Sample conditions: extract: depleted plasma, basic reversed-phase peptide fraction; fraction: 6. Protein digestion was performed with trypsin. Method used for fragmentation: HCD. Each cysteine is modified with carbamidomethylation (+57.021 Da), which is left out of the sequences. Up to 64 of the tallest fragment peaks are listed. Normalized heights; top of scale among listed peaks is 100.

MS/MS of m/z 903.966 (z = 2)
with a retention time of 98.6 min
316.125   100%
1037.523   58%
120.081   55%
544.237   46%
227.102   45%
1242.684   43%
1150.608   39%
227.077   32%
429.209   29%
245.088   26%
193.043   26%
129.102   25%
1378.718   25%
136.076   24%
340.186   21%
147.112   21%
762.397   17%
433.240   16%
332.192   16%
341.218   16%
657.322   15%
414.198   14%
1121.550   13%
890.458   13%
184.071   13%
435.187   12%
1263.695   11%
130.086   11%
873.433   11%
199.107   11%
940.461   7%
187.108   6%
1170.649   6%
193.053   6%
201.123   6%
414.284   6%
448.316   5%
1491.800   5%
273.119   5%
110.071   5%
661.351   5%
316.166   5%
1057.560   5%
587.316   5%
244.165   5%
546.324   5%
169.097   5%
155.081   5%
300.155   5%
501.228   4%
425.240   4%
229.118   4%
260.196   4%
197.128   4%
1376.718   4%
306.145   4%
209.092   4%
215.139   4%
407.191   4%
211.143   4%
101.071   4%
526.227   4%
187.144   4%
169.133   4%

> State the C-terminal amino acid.
Lysine (K).

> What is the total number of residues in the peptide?
16 residues long.

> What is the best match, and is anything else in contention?
(+43.01)-SNALDIIFQTDLTGQK, 99%

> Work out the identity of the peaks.
b3: 316.125
y9: 1037.523
imm(F): 120.081
b5: 544.237
y10: 1150.608
b2-H2O: 227.077
b4: 429.209
b2: 245.088
y1-H2O: 129.102
y12: 1378.718
y1: 147.112
y7: 762.397
y4: 433.240
y3: 332.192
b6: 657.322
internal NALD: 414.198
y8: 890.458
y11: 1263.695
y1-NH3: 130.086
y8-NH3: 873.433
internal LD-CO: 201.123
y13: 1491.800
y6: 661.351
y5: 546.324
internal ALD: 300.155
internal LD: 229.118
internal LT-H2O: 197.128
internal LT: 215.139
imm(Q): 101.071
b5-H2O: 526.227
internal LT-CO: 187.144